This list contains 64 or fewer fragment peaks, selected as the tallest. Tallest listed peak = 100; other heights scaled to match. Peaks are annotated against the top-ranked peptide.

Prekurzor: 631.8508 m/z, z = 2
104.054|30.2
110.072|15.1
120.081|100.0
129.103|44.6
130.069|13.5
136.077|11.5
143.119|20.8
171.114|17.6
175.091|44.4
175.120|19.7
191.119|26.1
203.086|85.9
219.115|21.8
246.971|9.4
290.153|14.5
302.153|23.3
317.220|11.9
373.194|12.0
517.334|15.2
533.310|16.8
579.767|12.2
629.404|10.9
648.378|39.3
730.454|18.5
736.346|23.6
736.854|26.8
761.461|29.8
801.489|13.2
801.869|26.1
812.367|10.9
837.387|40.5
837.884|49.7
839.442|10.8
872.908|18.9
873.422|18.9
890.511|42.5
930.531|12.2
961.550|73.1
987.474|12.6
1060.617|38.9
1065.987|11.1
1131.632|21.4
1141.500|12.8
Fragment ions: y3 +GLK 317.220, y5 +TV 517.334, y6 +M 648.378, y7 +I 761.461, y8 +E 890.511, y9 +A 961.550, y10 +V 1060.617, y11 +A 1131.632, b2 +MA 203.086, b3 +V 302.153, b4 +A 373.194, y1-H2O 129.103, a2 175.091, int(AV-CO) 143.119, int(AV) 171.114, immonium M 104.054
Top candidate: MAVAEIMTVGLK (confidence 0.99)
Modified residues: none
Elemental formula: C55H99N13O16S2
Calculated monoisotopic mass: 1261.6774 Da
Error: +7.6 ppm
Share of listed intensity explained: 49%
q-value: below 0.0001

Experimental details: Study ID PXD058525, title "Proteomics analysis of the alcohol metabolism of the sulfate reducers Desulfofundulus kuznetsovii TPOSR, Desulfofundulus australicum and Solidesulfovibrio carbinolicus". Digestion was done with trypsin. Tandem mass spectra were obtained on Orbitrap Exploris 480 by means of HCD fragmentation.